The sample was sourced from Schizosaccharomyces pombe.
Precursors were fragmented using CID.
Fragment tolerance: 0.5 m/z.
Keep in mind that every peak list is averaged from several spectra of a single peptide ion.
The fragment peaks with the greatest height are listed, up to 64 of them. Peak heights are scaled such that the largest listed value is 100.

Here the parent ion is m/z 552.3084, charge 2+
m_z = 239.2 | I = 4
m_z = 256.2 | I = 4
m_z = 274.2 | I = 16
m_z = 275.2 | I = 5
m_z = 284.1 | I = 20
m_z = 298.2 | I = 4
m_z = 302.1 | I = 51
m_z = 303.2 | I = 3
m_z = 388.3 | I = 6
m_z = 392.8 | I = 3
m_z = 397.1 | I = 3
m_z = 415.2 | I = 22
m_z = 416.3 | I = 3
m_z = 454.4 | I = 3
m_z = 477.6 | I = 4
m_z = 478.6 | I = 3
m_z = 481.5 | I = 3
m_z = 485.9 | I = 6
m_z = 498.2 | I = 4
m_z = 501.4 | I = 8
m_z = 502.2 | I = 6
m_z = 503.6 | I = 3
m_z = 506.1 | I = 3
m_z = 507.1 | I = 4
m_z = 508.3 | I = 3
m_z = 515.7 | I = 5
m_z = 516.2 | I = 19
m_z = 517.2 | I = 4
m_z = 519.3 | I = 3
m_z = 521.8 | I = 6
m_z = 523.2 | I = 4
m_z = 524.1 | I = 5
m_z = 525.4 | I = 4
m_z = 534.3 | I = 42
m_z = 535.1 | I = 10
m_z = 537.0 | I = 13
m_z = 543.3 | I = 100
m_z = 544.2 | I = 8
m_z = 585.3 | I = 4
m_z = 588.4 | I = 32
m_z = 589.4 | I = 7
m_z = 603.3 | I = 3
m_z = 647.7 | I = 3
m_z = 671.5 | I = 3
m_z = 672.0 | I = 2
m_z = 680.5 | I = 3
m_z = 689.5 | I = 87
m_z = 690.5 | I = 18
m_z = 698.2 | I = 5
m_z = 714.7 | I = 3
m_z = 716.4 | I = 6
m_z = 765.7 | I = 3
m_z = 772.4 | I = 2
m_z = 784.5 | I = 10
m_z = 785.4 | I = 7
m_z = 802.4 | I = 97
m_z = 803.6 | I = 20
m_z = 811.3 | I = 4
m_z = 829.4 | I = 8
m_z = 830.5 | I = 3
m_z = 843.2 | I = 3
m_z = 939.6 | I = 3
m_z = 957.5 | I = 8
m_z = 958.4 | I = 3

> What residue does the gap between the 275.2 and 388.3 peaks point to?
Taking the difference yields 113.1, in agreement with leucine or isoleucine (L/I), residue mass 113.1.

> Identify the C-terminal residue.
K = lysine.

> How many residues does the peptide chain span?
Residue count: 9.

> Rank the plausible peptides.
DWLTSLIQK 0.99

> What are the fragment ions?
a2 274.2; y2 275.2; b2-H2O 284.1; b2 302.1; y3 388.3; b3-H2O 397.1; b3 415.2; b3 isotope 416.3; b4-H2O 498.2; y4 501.4; b4 516.2; b4 isotope 517.2; parent-H2O++ 543.3; b5-H2O 585.3; y5 588.4; y5 isotope 589.4; b5 603.3; y6-H2O 671.5; y6 689.5; y6 isotope 690.5; b6 716.4; y7-H2O 784.5; y7 802.4; y7 isotope 803.6; b7 829.4; b7 isotope 830.5; b8 957.5; b8 isotope 958.4

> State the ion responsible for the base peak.
At m/z 543.3: parent-H2O++, corresponding to the whole peptide after loss of water.

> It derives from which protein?
Transcription initiation factor TFIID subunit 3 (taf3, Q9P6P0), residues 120 to 128.

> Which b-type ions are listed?
b2, b3, b4, b5, b6, b7 and b8.